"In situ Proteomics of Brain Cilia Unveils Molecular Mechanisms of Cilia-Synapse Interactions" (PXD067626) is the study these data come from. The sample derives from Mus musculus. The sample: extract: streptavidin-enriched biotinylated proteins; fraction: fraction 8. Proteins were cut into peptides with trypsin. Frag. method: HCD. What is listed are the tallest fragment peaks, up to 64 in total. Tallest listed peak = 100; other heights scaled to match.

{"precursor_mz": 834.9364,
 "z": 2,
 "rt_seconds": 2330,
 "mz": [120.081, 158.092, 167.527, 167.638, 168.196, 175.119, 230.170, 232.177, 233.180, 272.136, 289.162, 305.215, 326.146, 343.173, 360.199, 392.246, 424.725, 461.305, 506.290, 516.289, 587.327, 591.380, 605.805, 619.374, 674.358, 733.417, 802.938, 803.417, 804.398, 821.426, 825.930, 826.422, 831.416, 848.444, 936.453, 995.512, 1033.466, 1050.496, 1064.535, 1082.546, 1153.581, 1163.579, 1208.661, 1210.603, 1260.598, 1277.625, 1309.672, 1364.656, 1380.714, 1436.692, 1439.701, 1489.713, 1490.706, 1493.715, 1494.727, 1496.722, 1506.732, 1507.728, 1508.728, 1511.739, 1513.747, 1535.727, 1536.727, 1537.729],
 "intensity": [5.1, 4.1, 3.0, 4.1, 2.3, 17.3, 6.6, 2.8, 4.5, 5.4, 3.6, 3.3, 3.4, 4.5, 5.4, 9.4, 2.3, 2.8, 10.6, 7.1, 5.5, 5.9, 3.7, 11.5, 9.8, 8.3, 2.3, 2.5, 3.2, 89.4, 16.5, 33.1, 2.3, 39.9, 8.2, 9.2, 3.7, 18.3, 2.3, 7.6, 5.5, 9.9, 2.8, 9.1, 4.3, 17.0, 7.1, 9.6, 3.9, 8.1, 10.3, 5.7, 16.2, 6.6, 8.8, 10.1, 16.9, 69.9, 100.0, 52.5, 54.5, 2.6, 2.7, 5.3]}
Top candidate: [+304.2071]-SNINDFSAGVANR (confidence 0.99)
Chemical formula: C64[13C]7H114N20[15N]2O24; Calculated mass: 1667.8552 Da; Precursor mass error: +1.8 ppm; Cleavages seen: 12 of 12; Taxon: Mus musculus; Peptide ends: one end was not made by the enzyme; Order not fixed by the main ion series: none
Fragment ions: 175.12 (y1), 289.16 (y2), 360.20 (y3), 516.29 (y5), 587.33 (y6), 674.36 (y7), 821.43 (y8), 936.45 (y9), 1050.50 (y10), 1163.58 (y11), 1277.63 (y12), 392.25 (b1), 506.29 (b2), 619.37 (b3), 733.42 (b4), 848.44 (b5), 995.51 (b6), 1082.55 (b7), 1153.58 (b8), 1210.60 (b9), 1309.67 (b10), 1380.71 (b11), 158.09 (y1-NH3), 272.14 (y2-NH3), 343.17 (y3-NH3), 803.42 (y8-H2O), 804.40 (y8-NH3), 1033.47 (y10-NH3), 1260.60 (y12-NH3), 831.42 (b5-NH3), 1064.54 (b7-H2O), 591.38 (a3), 825.93 (p-H2O^2), 826.42 (p-NH3^2), 120.08 (imm(F)), 305.22 (tag ion)